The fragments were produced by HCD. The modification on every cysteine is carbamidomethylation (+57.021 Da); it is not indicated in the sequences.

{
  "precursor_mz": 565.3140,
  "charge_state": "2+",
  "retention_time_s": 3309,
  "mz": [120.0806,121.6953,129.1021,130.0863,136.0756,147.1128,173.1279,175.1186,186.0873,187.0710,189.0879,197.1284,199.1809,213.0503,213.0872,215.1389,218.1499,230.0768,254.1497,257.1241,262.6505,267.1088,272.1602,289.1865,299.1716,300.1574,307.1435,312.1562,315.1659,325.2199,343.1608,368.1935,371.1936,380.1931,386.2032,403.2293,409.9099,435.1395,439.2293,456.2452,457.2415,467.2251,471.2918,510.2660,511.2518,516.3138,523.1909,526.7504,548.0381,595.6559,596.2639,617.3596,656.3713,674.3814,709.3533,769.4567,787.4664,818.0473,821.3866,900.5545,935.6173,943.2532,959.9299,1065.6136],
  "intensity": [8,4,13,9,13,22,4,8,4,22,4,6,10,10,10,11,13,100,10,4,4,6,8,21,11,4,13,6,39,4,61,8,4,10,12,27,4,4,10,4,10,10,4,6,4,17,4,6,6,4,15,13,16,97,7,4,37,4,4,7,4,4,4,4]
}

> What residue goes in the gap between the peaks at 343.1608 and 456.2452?
The step is 113.0844; leucine or isoleucine (L/I) has residue mass 113.0841 and matches it.

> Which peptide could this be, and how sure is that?
  (+43.01)-GELIGTLNAAK	99%

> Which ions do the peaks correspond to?
147.1128  y1+
218.1499  y2+
289.1865  y3+
403.2293  y4+
516.3138  y5+
617.3596  y6+
674.3814  y7+
787.4664  y8+
900.5545  y9+
230.0768  b2+
343.1608  b3+
456.2452  b4+
129.1021  y1-H2O+
130.0863  y1-NH3+
272.1602  y3-NH3+
386.2032  y4-NH3+
656.3713  y7-H2O+
769.4567  y8-H2O+
315.1659  a3+
186.0873  internal NA
197.1284  internal TL-H2O
215.1389  internal TL
257.1241  internal NAA
299.1716  internal LNA

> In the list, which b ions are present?
b2, b3 and b4.

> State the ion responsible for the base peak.
m/z 230.0768 = b2+; the first 2 residues (GE), charge 1+.